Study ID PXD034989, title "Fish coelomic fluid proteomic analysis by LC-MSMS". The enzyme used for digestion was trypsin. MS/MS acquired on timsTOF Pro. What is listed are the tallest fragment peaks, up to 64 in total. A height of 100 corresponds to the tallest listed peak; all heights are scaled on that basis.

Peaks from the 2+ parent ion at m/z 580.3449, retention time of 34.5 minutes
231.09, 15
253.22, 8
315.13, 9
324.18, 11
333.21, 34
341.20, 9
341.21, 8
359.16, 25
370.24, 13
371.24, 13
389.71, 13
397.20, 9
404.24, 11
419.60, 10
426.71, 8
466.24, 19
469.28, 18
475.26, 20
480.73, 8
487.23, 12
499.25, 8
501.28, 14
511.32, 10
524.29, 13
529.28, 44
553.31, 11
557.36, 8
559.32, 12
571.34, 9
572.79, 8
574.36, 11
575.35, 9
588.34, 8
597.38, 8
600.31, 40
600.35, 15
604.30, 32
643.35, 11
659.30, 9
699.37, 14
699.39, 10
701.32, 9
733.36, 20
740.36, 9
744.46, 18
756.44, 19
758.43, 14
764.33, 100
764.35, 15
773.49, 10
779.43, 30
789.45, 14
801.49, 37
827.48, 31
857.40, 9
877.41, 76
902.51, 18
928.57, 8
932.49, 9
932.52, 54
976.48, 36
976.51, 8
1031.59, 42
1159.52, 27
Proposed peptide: KVMGGLGLAVSK
Reliability: near certain, 99%
Theoretical neutral mass: 1158.6795 Da
Precursor error: -3.6 ppm
Backbone bonds with an ion: 8 of 11
Precursor neutral mass: 1158.675 Da
Order not fixed by the main ion series: G5-L6, V10-K12
What each peak is: 333.21: y3; 404.24: y4; 574.36: y6; 744.46: y8; 801.49: y9; 932.52: y10; 1031.59: y11; 643.35: b7; 756.44: b8; 827.48: b9; 341.20: b3-H2O; 571.34: parent-H2O^2